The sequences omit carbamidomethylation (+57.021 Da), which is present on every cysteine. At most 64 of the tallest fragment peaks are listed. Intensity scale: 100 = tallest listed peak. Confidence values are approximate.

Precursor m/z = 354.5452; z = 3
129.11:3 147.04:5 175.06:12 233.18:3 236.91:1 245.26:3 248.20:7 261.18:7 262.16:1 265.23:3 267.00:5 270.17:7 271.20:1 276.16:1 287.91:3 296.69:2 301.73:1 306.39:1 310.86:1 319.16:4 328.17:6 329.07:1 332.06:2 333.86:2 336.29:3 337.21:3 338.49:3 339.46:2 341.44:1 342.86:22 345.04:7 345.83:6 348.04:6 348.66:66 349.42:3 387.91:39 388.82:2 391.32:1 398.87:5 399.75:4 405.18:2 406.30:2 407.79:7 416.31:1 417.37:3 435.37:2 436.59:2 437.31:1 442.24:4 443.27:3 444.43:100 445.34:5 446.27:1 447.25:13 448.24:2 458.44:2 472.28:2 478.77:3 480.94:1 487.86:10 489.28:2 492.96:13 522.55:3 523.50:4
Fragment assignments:
m/z 387.91: y7^2
m/z 444.43: y8^2 +L
m/z 487.86: y9^2 +S
m/z 175.06: b2 +SS
m/z 345.04: b4 +LG
m/z 348.66: p-18^3
Putative peptide: SSLGVETIKK [very high]
Elemental formula: C46H84N12O16 | Error: +0.9 ppm | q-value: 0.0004 | Precursor neutral mass: 1060.614 Da

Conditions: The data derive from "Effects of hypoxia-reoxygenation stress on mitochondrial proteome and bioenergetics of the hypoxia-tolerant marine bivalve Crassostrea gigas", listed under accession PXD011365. Biological source: Magallana gigas. Sample details: material: gill mitochondria; extract: phosphoprotein-enriched mitochondrial proteins. Digestion was done with trypsin. Fragments were measured at unit resolution, so match them within 0.5 m/z.